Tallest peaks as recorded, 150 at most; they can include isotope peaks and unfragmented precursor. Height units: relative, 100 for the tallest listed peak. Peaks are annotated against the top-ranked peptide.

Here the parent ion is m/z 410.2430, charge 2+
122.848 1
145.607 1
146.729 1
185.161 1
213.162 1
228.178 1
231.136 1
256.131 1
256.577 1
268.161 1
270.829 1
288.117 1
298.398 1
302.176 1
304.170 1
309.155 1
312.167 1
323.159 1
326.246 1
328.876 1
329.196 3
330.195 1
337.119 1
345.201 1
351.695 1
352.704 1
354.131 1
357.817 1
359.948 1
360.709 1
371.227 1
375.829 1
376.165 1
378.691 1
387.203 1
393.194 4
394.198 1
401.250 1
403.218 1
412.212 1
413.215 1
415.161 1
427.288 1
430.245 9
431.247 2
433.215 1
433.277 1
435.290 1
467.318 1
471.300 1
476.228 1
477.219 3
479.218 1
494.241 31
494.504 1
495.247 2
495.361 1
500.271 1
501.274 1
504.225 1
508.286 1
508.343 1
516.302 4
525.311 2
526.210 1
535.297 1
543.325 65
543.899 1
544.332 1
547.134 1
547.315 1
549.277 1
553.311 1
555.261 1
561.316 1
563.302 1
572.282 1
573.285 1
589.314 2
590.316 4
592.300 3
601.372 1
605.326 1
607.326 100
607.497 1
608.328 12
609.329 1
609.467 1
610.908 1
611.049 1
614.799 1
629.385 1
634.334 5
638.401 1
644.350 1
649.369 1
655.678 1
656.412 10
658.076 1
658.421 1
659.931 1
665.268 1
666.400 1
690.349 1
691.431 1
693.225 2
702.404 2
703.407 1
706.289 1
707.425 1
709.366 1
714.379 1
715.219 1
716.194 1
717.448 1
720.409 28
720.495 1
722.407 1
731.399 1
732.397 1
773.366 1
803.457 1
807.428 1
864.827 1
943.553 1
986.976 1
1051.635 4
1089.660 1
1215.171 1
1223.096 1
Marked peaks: 393.19 y3 +AM(+15.99)R | 494.24 y4 +T | 607.33 y5 +L | 304.17 y5++ | 720.41 y6 +I | 360.71 y6++ | 213.16 b2 +VI | 326.25 b3 +L | 427.29 b4 +T | 329.20 y3-CH4SO | 376.17 y3-NH3 | 430.25 y4-CH4SO | 476.23 y4-H2O | 477.22 y4-NH3 | 543.33 y5-CH4SO | 589.31 y5-H2O | 656.41 y6-CH4SO | 702.40 y6-H2O | 433.22 int(LTAM(+15.99)) | 394.20 y3 isotope | 431.25 y4-CH4SO isotope | 495.25 y4 isotope | 544.33 y5-CH4SO isotope | 608.33 y5 isotope | 609.33 y5 2nd isotope | 703.41 y6-H2O isotope
Proposed sequence: VILTAM(+15.99)R (prob. 99%)
Modifications: oxidation on M6 | Monoisotopic mass: 818.4684 Da | Precursor mass error: +3.7 ppm | Explained intensity: 79%

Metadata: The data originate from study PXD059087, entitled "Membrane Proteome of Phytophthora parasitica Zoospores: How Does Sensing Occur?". Sample source (organism): Phytophthora nicotianae. Sample conditions: material: zoospore flagella membrane fraction; time: zoospore stage; medium: V8 liquid medium, then 2% water agar for 7 days, zoospores released in water; extract: membrane-enriched (Mem-PER), SDS-PAGE gel band in-gel tryptic digest. The peptides result from digestion with trypsin. Instrument of acquisition: timsTOF Pro.